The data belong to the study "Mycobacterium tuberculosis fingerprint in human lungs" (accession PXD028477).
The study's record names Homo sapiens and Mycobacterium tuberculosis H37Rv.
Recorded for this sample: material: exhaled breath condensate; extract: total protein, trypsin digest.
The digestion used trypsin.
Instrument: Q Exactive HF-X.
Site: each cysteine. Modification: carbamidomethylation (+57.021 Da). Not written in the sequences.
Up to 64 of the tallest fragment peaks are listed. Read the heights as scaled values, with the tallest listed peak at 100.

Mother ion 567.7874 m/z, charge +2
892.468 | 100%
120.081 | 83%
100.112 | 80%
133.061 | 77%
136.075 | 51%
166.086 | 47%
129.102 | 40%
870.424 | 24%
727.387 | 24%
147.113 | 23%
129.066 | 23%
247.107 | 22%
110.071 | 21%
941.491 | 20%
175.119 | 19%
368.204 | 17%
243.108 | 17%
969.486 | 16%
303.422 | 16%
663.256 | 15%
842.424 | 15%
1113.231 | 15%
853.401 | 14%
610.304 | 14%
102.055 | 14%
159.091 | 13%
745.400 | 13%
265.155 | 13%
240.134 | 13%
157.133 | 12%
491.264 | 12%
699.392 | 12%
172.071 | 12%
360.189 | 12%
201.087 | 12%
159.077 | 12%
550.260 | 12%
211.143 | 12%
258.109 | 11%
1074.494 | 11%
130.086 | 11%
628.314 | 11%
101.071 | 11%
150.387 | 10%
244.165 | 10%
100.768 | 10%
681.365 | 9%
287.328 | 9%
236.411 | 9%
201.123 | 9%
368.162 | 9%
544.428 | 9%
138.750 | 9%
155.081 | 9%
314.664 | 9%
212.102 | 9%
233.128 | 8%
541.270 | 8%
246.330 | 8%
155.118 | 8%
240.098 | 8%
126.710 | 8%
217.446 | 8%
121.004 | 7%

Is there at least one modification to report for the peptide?
Modifications to report: none.

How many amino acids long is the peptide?
It has 10 residues.

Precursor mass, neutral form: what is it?
1133.560 Da, which is the difference m/z − 1.00728 multiplied by 2.

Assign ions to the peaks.
y1 +F	166.09
y2 +V	265.16
y5 +RPY	681.37
y7 +PN	892.47
b2 +AG	129.07
b3 +N	243.11
b6 +PNR	610.30
b8 +PY	870.42
b9 +V	969.49
b8-NH3	853.40
a2	101.07
a8	842.42
a9	941.49
internal PYV	360.19
internal PNR	368.20
internal PNRPYV	727.39
immonium F	120.08
immonium Y	136.08

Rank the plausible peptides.
AGNPNRPYVF - very strong, 99%

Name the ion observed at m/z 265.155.
Ion: y2. m/z: 265.155. Corresponds to the last 2 residues (VF), charge 1+.

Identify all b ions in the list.
b2, b3, b6, b8 and b9.